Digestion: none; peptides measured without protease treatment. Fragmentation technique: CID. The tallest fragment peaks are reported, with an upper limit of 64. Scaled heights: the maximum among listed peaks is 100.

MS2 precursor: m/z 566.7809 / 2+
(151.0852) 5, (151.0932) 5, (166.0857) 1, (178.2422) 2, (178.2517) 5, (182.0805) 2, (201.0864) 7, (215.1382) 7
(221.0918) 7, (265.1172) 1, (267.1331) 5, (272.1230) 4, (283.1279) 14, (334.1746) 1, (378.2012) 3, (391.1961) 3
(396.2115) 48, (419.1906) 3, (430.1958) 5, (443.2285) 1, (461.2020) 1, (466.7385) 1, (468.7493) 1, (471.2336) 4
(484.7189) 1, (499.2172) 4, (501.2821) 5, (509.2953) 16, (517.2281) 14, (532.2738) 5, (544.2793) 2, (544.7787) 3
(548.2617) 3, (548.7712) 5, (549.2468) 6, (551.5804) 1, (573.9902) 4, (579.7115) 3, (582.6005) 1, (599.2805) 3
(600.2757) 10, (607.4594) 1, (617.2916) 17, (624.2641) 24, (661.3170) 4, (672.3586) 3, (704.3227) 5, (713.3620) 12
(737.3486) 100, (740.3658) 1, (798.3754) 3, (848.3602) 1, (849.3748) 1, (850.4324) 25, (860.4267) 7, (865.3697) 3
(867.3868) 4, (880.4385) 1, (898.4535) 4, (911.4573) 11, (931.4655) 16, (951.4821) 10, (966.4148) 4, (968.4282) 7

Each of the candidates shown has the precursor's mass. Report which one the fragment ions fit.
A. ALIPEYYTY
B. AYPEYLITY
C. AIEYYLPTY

Choice B, AYPEYLITY. Matched b and y ions: 4 for A, 11 for B and 4 for C.

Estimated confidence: 99%
Peak identities:
182.0805: y1+
283.1279: y2+
396.2115: y3+
509.2953: y4+
672.3586: y5+
898.4535: y7+
461.2020: b4+
624.2641: b5+
737.3486: b6+
850.4324: b7+
951.4821: b8+
265.1172: y2-H2O+
378.2012: y3-H2O+
880.4385: y7-H2O+
215.1382: internal IT
Probable second peptide in the scan: TWTEVSYTF, charge 2, m/z 567.26; its peaks: y1+ 166.0857, y2+ 267.1331, y3+ 430.1958, y4+ 517.2281, b5+ 617.2916, b6+ 704.3227, b7+ 867.3868, b8+ 968.4282